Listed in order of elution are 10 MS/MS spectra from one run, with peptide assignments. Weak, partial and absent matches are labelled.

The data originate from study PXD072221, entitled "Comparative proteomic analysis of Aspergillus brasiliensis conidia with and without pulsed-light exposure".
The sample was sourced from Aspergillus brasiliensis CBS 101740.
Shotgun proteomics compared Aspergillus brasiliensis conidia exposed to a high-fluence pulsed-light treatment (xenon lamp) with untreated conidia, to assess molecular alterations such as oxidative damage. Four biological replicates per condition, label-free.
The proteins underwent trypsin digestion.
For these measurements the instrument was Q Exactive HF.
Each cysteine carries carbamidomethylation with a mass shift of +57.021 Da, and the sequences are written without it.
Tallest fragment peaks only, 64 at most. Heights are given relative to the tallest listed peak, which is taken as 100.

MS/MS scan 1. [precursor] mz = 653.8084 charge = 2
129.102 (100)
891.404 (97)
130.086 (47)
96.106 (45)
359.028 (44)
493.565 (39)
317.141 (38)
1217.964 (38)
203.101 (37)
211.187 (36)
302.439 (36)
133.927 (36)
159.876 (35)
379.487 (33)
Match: TTNVADVEASGDK
P(correct): 90%
Bond coverage: 3 of 12 | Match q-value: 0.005
Peaks accounted for: {"129.10": "y1-H2O", "130.09": "y1-NH3", "203.10": "b2", "317.14": "b3", "891.40": "y9"}

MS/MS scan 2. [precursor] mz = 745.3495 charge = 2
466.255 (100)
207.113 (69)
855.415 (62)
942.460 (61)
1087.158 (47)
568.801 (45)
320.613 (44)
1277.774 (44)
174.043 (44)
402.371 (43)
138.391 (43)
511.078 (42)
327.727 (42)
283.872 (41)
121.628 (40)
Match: SFGQQSGGFQPGHR
P(correct): 60%
Peaks accounted for: {"207.11": "a2", "466.26": "y4", "855.42": "y8", "942.46": "y9"}

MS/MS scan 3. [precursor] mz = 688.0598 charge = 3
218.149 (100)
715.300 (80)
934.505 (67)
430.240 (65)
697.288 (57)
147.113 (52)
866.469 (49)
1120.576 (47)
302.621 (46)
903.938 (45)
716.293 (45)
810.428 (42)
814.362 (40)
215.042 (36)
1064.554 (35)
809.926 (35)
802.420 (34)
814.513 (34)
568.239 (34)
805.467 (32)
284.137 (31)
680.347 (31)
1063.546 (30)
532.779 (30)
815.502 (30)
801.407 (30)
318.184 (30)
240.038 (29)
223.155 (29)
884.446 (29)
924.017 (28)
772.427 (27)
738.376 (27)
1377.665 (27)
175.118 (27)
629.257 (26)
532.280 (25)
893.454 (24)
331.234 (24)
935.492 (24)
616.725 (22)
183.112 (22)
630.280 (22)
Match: HIREVLGEEGKEIQIIAK
P(correct): 99%
Bond coverage: 10 of 17 | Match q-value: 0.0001
Peaks accounted for: {"147.11": "y1", "218.15": "y2", "223.16": "a2", "318.18": "b5++", "331.23": "y3", "532.28": "b9++", "532.78": "b9++ iso1", "680.35": "b12-H2O++", "801.41": "b14-NH3++", "805.47": "b7", "809.93": "b14++", "810.43": "b14++ iso1", "814.51": "y7", "866.47": "b15++", "934.51": "b8", "1063.55": "b9", "1064.55": "b9 iso1", "1120.58": "b10"}

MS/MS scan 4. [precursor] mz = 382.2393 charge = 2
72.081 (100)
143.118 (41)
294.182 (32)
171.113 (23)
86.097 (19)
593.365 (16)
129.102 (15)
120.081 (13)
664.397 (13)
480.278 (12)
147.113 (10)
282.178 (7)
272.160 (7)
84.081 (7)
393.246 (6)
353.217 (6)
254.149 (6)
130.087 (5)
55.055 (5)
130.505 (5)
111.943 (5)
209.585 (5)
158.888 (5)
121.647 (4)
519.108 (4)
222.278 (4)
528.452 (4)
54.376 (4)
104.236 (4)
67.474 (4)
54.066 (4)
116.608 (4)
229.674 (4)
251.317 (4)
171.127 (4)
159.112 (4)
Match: VALSVFK
P(correct): 99%
Bond coverage: 6 of 6 | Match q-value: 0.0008
Peaks accounted for: {"72.08": "Imm-V", "84.08": "Imm-K-NH3", "86.10": "Imm-L/I", "120.08": "Imm-F", "129.10": "y1-H2O", "130.09": "y1-NH3", "143.12": "a2", "147.11": "y1", "171.11": "b2", "254.15": "ALS-H2O internal", "272.16": "ALS internal", "294.18": "y2", "353.22": "b4-H2O", "393.25": "y3", "480.28": "y4", "593.37": "y5", "664.40": "y6"}

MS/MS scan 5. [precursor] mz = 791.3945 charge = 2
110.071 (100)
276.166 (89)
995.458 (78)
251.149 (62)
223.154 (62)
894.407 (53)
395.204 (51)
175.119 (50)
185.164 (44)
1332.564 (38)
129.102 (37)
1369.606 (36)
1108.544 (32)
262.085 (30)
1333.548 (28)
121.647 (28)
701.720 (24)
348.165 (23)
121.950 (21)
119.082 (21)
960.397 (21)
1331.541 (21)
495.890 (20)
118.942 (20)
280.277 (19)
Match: LVTCLTSESVTDTR
P(correct): 90%
Bond coverage: 6 of 13 | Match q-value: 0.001
Peaks accounted for: {"175.12": "y1", "185.16": "a2", "276.17": "y2", "894.41": "y8", "995.46": "y9", "1108.54": "y10", "1369.61": "y12"}

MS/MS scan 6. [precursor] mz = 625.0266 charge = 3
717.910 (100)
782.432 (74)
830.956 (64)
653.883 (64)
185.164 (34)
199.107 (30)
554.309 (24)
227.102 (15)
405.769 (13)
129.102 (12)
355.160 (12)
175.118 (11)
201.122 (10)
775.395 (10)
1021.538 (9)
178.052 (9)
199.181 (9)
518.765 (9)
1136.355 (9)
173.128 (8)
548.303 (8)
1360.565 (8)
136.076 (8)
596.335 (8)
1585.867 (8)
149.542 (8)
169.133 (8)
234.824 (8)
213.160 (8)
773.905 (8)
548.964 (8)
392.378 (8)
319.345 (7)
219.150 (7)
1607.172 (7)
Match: LVPEGAPQGVDRLPVIGR
P(correct): 90%
Bond coverage: 6 of 17 | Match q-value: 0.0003
Peaks accounted for: {"175.12": "y1", "185.16": "a2", "199.11": "PE-CO internal", "213.16": "b2", "227.10": "PE internal", "355.16": "PEGA internal", "405.77": "y7++", "554.31": "y16+++", "653.88": "y12++", "717.91": "y14++", "775.40": "b8-NH3", "782.43": "y15++", "830.96": "y16++"}

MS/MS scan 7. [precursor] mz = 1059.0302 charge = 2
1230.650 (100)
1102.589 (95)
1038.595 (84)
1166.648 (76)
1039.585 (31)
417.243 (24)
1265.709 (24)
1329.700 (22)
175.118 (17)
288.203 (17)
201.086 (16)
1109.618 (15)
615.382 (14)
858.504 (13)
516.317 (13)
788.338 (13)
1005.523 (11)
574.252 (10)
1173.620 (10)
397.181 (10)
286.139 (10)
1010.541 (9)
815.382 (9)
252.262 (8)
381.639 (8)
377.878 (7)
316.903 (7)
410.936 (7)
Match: AELGDSSQVGAPM[+15.9949]SGVVVEIR
P(correct): 99%
Bond coverage: 12 of 20 | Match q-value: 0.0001
Peaks accounted for: {"175.12": "y1", "201.09": "b2", "286.14": "LGD internal", "288.20": "y2", "417.24": "y3", "516.32": "y4", "615.38": "y5", "788.34": "b8", "858.50": "y8", "1005.52": "y9", "1038.60": "y10-CH4SO", "1102.59": "y10", "1166.65": "y12-CH4SO", "1173.62": "y11", "1230.65": "y12", "1265.71": "y13-CH4SO", "1329.70": "y13"}

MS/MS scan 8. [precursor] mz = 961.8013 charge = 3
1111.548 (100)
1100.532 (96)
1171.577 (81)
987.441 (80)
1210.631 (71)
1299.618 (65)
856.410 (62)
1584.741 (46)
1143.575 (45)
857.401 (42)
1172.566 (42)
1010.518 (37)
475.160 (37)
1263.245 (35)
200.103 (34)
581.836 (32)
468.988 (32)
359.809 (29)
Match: RVDNLEEMLAQCDVVTINCPLHEK
P(correct): 90%
Bond coverage: 8 of 23 | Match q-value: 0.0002
Peaks accounted for: {"200.10": "AQ internal", "475.16": "AQCD internal", "856.41": "b7", "987.44": "b8", "1010.52": "y8", "1100.53": "b9", "1111.55": "y9", "1143.58": "a10", "1171.58": "b10", "1210.63": "y10", "1299.62": "b11", "1584.74": "y13"}

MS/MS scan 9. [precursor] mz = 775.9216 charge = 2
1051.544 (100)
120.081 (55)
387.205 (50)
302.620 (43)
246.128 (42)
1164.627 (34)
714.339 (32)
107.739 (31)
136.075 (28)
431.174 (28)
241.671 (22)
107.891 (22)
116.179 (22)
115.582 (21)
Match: CLLLGAGTLGSYVAR
P(correct): 60%
Peaks accounted for: {"136.08": "Imm-Y", "246.13": "a2", "387.21": "b3", "1051.54": "y11", "1164.63": "y12"}

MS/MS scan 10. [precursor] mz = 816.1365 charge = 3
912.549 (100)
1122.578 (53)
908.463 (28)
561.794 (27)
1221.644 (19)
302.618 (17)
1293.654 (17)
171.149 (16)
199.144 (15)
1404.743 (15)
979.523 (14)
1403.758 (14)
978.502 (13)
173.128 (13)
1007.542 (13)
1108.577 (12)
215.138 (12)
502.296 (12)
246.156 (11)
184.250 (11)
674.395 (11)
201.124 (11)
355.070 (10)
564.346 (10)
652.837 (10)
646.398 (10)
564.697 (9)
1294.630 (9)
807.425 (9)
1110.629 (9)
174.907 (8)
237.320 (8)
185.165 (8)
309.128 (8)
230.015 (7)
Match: VLTHLAGDTVDVVTIPTVIGLQGK
P(correct): 90%
Bond coverage: 7 of 23 | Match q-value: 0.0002
Peaks accounted for: {"171.15": "VV-CO internal", "173.13": "TV-CO internal", "185.17": "a2", "199.14": "VV internal", "201.12": "TV internal", "215.14": "LT internal", "502.30": "y5", "561.79": "b11++", "564.35": "b5", "674.40": "b7-H2O", "807.43": "b8", "912.55": "y9", "1007.54": "b10", "1122.58": "b11", "1221.64": "b12", "1403.76": "b14-H2O"}